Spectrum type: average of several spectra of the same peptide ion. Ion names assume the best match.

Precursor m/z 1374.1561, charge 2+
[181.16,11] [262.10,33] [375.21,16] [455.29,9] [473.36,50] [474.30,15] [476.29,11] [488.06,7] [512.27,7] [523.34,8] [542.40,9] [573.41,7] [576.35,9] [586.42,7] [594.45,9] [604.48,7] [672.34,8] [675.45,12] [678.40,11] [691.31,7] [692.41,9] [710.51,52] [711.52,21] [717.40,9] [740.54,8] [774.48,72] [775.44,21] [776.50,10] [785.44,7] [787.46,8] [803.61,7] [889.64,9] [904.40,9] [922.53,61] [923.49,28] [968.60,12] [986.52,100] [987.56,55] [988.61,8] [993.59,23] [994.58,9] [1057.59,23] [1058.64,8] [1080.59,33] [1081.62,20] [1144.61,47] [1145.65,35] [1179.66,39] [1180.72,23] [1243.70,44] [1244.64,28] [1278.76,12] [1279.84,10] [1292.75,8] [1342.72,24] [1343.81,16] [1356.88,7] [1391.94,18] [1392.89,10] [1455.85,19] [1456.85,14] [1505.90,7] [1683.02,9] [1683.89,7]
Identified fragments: y4 at 473.36, y6 at 717.40, y7 at 774.48, y8 at 889.64, y9 at 986.52, y10 at 1057.59, y11 at 1144.61, y12 at 1243.70, y13 at 1342.72, y14 at 1455.85, y17 at 1683.02, b2 at 262.10, b3 at 375.21, b4 at 476.29, b6 at 604.48, b7 at 675.45, b8 at 803.61, b12 at 1179.66, b13 at 1292.75, y4-18 at 455.29, y9-18 at 968.60, b6-18 at 586.42, b8-18 at 785.44, a6 at 576.35, a9 at 922.53, y4 iso1 at 474.30, y9 iso1 at 987.56, y10 iso1 at 1058.64, y11 iso1 at 1145.65, b12 iso1 at 1180.72, y12 iso1 at 1244.64, y13 iso1 at 1343.81, y14 iso1 at 1456.85, y17 iso1 at 1683.89
Putative peptide: NM(ox)ITGAAQM(ox)DGGILVVSAPDGPM(ox)PQTK
Confidence: high
Next best: none found
Calculated mass: 2746.2976 Da
Cleavages seen: 18 of 26
Order not fixed by the main ion series: N1-M2, G5-A6, M9-D10, P22-M23, P24-K27

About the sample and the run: Origin (species): Zea mays. Fragmentation type: HCD. Low-resolution MS/MS; allow 0.5 m/z on fragment masses.